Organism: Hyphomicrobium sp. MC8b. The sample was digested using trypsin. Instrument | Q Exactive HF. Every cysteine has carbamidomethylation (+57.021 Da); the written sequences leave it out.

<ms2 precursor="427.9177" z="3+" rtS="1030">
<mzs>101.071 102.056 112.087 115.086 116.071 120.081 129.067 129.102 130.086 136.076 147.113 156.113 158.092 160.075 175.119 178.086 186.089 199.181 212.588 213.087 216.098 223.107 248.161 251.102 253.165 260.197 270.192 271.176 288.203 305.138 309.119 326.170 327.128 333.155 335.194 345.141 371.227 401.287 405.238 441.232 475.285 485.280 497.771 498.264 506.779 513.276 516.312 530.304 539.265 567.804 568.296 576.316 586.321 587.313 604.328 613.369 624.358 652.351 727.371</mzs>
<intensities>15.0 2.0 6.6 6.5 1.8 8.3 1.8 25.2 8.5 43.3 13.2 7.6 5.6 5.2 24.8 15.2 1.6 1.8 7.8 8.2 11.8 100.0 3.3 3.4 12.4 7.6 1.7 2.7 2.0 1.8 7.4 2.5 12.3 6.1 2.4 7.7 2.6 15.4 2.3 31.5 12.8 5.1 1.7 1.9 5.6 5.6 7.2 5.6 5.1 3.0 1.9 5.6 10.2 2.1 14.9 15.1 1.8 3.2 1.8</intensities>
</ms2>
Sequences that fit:
1) IRNERPDIIR: firm, 99%
Theoretical neutral mass: 1280.7313 Da
Marked peaks: y1 +R (175.12), y2 +I (288.20), y3 +I (401.29), y4 +D (516.31), y5 +P (613.37), y8^2 +NER (506.78), b2 +IR (270.19), b4 +NE (513.28), b5^2 +R (335.19), b7^2 +PD (441.23), b8^2 +I (497.77), y1-NH3 (158.09), y2-NH3 (271.18), y8-NH3^2 (498.26), y9-NH3^2 (576.32), b2-NH3 (253.17), b5-NH3 (652.35), a4 (485.28), int PDI (326.17), imm E (102.06), imm R-NH3 (112.09)